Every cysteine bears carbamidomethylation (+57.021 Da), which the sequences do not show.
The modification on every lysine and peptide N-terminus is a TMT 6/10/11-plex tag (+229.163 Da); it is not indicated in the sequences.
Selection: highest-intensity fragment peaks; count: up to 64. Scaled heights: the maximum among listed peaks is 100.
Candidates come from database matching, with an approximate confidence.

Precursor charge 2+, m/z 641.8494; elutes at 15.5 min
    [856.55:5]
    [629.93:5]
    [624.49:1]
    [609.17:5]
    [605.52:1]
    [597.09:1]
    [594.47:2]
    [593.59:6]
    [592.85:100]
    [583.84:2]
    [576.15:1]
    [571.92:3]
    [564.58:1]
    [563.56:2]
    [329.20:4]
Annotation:
- 329.20: y3
- 856.55: b4-98
- 592.85: precursor-98^2+
Best match: EKAS[+79.9663]PGR (60%)

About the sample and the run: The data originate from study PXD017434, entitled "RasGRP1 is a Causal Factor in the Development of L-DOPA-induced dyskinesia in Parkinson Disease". Species: Mus musculus. Sample conditions: material: striatum; treatment: L-DOPA; extract: phosphopeptide enrichment (Fe-NTA). For digestion, trypsin was used. Fragmentation was carried out by CID, with Orbitrap Fusion as the instrument. Expect fragment mass errors of up to 0.5 m/z.